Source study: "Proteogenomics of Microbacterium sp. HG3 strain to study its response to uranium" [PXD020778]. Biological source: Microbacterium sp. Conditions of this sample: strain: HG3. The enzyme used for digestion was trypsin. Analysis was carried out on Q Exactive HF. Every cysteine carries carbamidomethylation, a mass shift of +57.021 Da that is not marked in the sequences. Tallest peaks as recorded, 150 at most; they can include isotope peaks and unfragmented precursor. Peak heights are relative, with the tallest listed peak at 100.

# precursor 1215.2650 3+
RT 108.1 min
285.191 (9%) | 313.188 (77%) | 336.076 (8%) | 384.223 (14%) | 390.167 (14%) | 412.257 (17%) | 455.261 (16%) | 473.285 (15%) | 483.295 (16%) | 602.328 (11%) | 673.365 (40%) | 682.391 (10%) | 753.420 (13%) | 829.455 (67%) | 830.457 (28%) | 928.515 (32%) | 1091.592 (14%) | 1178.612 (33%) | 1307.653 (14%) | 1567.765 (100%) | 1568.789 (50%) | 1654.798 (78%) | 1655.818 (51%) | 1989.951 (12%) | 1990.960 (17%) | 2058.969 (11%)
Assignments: 285.191 a4, 313.188 b4, 390.167 PYE internal, 412.257 b5, 473.285 y4, 483.295 b6, 602.328 y5, 673.365 y6, 682.391 b8, 753.420 b9, 829.455 y8, 830.457 y8 M+1, 928.515 y9, 1091.592 y10, 1178.612 y11, 1307.653 y12, 1567.765 y14, 1654.798 y15, 1989.951 b19, 1990.960 b19 M+1, 2058.969 b20-H2O
Top hit: VAAAVAAQAAQFTHTCFMISPYESYVGVAEALNR [0.90]
Molecular formula: C162H247N43O49S2 | Share of listed intensity explained: 82% | Bonds covered: 15 of 33 | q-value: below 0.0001 | Observed mass: 3642.773 Da | Order taken from the database: V1-A4, A7-Q8, A10-I19, P21-Y22, G27-V28, A31-R34